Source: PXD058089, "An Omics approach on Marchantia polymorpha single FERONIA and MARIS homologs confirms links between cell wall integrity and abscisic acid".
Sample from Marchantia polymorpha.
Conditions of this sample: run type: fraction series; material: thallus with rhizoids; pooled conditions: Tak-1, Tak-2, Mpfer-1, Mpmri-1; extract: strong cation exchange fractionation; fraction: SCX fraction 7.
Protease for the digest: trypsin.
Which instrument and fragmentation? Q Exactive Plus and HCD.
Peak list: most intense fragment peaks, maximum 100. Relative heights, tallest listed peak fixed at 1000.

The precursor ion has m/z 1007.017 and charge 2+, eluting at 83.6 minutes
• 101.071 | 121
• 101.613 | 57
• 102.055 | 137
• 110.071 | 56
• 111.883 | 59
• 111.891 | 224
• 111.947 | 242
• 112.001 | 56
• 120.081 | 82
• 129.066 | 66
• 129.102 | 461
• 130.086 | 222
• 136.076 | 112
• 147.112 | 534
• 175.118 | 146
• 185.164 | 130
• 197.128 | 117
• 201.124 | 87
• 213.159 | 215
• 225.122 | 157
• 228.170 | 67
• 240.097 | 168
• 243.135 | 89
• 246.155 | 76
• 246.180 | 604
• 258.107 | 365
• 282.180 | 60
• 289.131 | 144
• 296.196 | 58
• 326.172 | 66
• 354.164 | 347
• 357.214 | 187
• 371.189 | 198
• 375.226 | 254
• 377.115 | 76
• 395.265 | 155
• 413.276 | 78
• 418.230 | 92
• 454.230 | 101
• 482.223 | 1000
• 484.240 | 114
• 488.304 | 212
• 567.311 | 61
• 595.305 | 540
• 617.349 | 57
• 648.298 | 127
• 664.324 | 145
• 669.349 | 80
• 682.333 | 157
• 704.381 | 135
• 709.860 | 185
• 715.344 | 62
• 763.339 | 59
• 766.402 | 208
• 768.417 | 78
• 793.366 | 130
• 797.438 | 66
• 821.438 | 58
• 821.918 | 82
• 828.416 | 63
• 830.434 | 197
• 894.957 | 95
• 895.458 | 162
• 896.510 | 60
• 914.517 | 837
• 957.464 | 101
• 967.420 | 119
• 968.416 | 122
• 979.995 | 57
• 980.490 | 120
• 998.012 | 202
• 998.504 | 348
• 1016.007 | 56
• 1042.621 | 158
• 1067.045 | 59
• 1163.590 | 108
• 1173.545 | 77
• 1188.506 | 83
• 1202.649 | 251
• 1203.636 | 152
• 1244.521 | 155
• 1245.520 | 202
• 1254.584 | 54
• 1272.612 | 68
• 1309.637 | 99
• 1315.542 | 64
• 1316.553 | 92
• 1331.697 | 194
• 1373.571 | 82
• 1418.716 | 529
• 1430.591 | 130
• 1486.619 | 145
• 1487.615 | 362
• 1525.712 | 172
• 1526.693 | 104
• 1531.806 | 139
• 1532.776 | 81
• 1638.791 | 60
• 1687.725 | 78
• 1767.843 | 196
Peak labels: Q immonium at 101.071 | E immonium at 102.055 | y1-H2O at 129.102 | y1-NH3 at 130.086 | y1 at 147.112 | a2 at 197.128 | internal LS at 201.124 | b2 at 225.122 | y2-H2O at 228.170 | internal EQ-H2O at 240.097 | internal IE at 243.135 | y2 at 246.180 | internal EQ at 258.107 | internal C[Carbamidomethyl]K at 289.131 | a3 at 326.172 | b3 at 354.164 | y3-H2O at 357.214 | internal IEQ at 371.189 | y3 at 375.226 | a4 at 454.230 | b4 at 482.223 | y4 at 488.304 | a5 at 567.311 | b5 at 595.305 | y5 at 617.349 | b6-H2O at 664.324 | b6 at 682.333 | y6 at 704.381 | y12++ at 709.860 | y13++ at 766.402 | b7-H2O at 793.366 | y14-H2O++ at 821.438 | y14-NH3++ at 821.918 | y14++ at 830.434 | y15++ at 894.957 | y15++ M+1 at 895.458 | y8-H2O at 896.510 | y8 at 914.517 | prec-H2O++ at 998.012 | prec-NH3++ at 998.504 | y9 at 1042.621 | y10 at 1202.649 | b11 at 1309.637 | y11 at 1331.697 | y12 at 1418.716 | b13 at 1525.712 | y13 at 1531.806 | b14 at 1638.791 | b15 at 1767.843
Ranked matches: {"[Gln->pyro-Glu]-QIEQLSEC[Carbamidomethyl]KPLSEIEVK": 0.99}
Mods: cyclisation to pyroglutamate on the N-terminus and carbamidomethylation on C8 | Chemical formula: C87H145N21O31S | Calculated monoisotopic mass: 2012.0136 Da | Protein: Serine/threonine-protein phosphatase (AXG93_4295s1900, A0A176WBC8) | Precursor neutral mass: 2012.019 Da | Residues whose order the peaks leave open: Q1-I2, P10-L11